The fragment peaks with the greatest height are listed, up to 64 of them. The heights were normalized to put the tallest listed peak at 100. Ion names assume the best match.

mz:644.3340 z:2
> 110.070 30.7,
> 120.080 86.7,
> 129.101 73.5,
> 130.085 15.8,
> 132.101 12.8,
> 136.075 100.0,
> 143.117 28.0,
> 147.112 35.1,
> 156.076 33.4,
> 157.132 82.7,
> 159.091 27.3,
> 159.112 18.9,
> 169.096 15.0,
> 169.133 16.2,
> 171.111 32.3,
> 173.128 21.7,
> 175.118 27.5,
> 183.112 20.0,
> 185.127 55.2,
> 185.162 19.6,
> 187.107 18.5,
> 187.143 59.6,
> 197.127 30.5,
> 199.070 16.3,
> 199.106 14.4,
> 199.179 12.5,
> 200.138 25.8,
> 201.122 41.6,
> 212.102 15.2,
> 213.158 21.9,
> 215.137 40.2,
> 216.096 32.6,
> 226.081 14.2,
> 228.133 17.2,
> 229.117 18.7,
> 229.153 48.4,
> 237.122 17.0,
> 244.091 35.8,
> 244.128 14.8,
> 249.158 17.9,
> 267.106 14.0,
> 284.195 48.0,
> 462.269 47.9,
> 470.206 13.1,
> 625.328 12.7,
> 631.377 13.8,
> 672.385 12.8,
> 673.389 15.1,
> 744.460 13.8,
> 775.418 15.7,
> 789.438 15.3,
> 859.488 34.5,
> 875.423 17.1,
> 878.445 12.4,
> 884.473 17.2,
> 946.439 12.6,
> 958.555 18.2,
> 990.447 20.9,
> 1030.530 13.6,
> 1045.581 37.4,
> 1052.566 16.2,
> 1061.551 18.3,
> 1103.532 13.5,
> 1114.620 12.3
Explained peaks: 147.112 = y1 +K | 462.269 = y4 +PAF | 625.328 = y5 +Y | 875.423 = y7 +SY | 990.447 = y8 +D | 1103.532 = y9 +I | 185.127 = b2 +AI | 129.101 = y1-H2O | 130.085 = y1-NH3 | 157.132 = a2 | 120.080 = immonium F | 136.075 = immonium Y
Best hit: AIIDSYYPAFK
How sure: confident, 99%
PTMs: none; Elemental formula: C63H90N12O17; Theoretical neutral mass: 1286.6547 Da; Precursor mass error: -1.0 ppm; Explained intensity: 32%; Backbone bonds with an ion: 6 of 10; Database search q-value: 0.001; Peptide ends: one end was not made by the enzyme

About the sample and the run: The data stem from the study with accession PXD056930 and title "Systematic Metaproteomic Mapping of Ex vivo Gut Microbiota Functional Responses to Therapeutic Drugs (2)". Experimental condition: organism: human gut metagenome; material: feces (ex vivo cultured gut microbiota). Digestion was done with trypsin. Note that the data were acquired on Orbitrap Exploris 480 with HCD fragmentation.